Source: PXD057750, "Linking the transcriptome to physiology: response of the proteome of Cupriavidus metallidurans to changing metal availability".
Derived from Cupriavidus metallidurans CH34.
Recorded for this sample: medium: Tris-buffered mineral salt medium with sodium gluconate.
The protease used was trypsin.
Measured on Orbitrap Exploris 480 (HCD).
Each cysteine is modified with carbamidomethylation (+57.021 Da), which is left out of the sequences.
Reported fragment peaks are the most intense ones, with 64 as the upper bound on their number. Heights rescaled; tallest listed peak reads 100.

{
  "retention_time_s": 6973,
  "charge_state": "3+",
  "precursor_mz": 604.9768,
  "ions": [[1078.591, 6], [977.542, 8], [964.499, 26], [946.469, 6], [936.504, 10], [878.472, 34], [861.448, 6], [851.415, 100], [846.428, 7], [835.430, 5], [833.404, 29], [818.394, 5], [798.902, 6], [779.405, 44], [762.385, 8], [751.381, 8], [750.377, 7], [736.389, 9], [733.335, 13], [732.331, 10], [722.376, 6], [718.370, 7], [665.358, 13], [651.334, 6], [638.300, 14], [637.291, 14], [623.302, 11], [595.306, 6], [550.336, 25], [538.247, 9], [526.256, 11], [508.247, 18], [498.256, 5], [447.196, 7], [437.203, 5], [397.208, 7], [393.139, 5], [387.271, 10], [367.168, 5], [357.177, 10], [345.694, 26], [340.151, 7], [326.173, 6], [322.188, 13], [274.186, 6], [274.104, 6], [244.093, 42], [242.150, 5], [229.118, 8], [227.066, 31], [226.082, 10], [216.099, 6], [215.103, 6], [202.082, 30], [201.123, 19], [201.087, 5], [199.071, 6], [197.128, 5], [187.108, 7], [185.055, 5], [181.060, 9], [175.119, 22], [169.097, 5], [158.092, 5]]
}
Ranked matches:
#1 SNLSGEFTVVNDYLVR (prob. 0.99)
Modified residues: none
Elemental formula: C80H125N21O27
Theoretical neutral mass: 1811.9054 Da
Matched intensity: 28%
Precursor neutral mass: 1811.909 Da
Order not shown by the fragments: S1-N2, L3-F7
Annotated peaks: [(175.119, "y1"), (274.186, "y2"), (387.271, "y3"), (550.336, "y4"), (665.358, "y5"), (779.405, "y6"), (878.472, "y7"), (977.542, "y8"), (1078.591, "y9"), (202.082, "b2"), (158.092, "y1-NH3"), (762.385, "y6-NH3"), (861.448, "y7-NH3"), (185.055, "b2-NH3"), (274.104, "SGE internal"), (393.139, "NDY internal")]